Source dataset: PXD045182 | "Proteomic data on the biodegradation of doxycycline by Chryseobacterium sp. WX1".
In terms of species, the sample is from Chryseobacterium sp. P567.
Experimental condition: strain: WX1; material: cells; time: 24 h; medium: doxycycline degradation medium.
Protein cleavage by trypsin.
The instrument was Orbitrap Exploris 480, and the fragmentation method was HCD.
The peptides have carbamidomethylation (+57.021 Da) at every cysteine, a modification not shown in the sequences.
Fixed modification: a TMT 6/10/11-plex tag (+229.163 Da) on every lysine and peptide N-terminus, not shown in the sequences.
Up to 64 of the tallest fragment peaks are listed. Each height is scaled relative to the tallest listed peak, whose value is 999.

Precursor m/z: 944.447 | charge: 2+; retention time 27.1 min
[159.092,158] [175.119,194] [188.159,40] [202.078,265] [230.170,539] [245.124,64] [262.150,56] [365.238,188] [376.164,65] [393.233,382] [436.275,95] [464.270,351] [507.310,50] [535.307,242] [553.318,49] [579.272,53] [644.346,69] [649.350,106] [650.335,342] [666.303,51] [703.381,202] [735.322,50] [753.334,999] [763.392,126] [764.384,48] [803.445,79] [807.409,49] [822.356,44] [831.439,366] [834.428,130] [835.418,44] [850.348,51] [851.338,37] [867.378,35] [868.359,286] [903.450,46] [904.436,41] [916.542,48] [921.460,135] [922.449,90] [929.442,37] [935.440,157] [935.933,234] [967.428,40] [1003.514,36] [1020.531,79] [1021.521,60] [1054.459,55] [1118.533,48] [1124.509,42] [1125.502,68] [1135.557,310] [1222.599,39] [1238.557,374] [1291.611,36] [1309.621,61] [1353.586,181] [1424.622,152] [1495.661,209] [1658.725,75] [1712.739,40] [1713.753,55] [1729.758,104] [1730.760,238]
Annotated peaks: y1 (175.119), y2 (262.150), y4 (579.272), y5 (666.303), y6 (753.334), y7 (868.359), y8 (967.428), y9 (1054.459), y10 (1125.502), y12 (1353.586), y13 (1424.622), y14 (1495.661), b1 (393.233), b2 (464.270), b3 (535.307), b4 (649.350), b5 (763.392), b6 (834.428), b7 (921.460), b8 (1020.531), b9 (1135.557), b10 (1222.599), b11 (1309.621), y2-17 (245.124), y3-17 (376.164), y6-18 (735.322), y7-18 (850.348), y7-17 (851.338), b7-18 (903.450), b7-17 (904.436), b9-17 (1118.533), b11-18 (1291.611), a1 (365.238), a2 (436.275), a3 (507.310), precursor-18^2+ (935.440), precursor-17^2+ (935.933), imm(W) (159.092), tag ion (230.170)
Best hit: YAANNASVN[+0.9840]SSWMSR
Match probability: 99%
Formula: C77[13C]4H123N22[15N]O27S
Calculated monoisotopic mass: 1886.8784 Da
Observed mass: 1886.879 Da